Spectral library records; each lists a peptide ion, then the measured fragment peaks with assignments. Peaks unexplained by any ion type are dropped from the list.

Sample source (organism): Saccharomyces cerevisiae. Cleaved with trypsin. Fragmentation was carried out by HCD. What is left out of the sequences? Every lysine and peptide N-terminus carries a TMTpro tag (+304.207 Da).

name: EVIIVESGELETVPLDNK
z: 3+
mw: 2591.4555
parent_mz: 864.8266
mz: [145.061, 183.149, 187.071, 197.128, 211.144, 229.118, 243.134, 256.093, 274.103, 305.214, 326.171, 403.145, 434.257, 445.767, 451.320, 533.326, 565.363, 646.410, 680.390, 759.493, 793.473, 858.561, 872.515, 873.501, 890.526, 987.604, 989.598, 990.598, 1021.563, 1074.636, 1113.646, 1131.655, 1260.700, 1373.784]
ab: [3, 12, 8, 3, 4, 8, 10, 4, 14, 10, 18, 6, 9, 13, 18, 19, 21, 58, 25, 80, 8, 45, 4, 5, 100, 32, 5, 5, 7, 11, 5, 4, 22, 4]
label: ["internal SG", "internal PL-CO", "internal GE", "internal VP", "internal PL", "internal VE", "internal EL", "internal ESG-H2O", "internal ESG", "tag ion", "internal PLD", "internal ESGE", "b1", "y5^2", "y1", "b2", "y2", "b3", "y3", "b4", "y4", "b5", "y5-H2O", "y5-NH3", "y5", "b6", "y6", "y6+i", "y16-H2O^2", "b7", "b8-H2O", "b8", "b9", "b10"]
Chance of being right: 0.99